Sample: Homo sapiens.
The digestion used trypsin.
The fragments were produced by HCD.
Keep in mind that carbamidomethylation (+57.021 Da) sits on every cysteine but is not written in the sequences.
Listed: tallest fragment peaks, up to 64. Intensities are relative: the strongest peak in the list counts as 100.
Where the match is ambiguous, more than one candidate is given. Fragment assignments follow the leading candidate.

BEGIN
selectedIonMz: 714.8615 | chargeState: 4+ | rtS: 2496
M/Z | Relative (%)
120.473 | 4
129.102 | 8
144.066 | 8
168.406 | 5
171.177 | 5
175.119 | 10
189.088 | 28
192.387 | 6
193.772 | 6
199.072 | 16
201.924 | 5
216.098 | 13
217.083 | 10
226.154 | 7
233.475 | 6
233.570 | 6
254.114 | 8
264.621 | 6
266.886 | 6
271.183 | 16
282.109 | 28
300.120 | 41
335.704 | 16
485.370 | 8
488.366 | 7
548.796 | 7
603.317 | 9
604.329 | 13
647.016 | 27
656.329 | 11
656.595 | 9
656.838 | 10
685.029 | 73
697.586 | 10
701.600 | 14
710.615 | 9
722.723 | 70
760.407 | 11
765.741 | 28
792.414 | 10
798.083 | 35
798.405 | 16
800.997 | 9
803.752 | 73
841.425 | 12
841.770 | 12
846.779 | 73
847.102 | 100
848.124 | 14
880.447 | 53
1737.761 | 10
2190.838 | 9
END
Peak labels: {"175.12": "y1 +R", "271.18": "y4(2+) +PLR", "335.70": "y5(2+) +E", "604.33": "y15(3+)", "647.02": "y16(3+) +Q", "685.03": "y17(3+) +N", "722.72": "y18(3+) +L", "765.74": "y19(3+) +E", "803.75": "y20(3+) +N", "846.78": "y21(3+) +E", "880.45": "y22(3+) +T", "217.08": "b2 +DT", "199.07": "b2-H2O", "300.12": "b3-H2O", "189.09": "a2"}
Top candidate: DTTENELNQTSLQREISPEEPLRR via the M+1 peak
Match probability: 0.85
Formula: C117H195N37O46
Calculated mass: 2854.4057 Da
Species: Homo sapiens
Observed mass: 2855.417 Da (M+1 peak)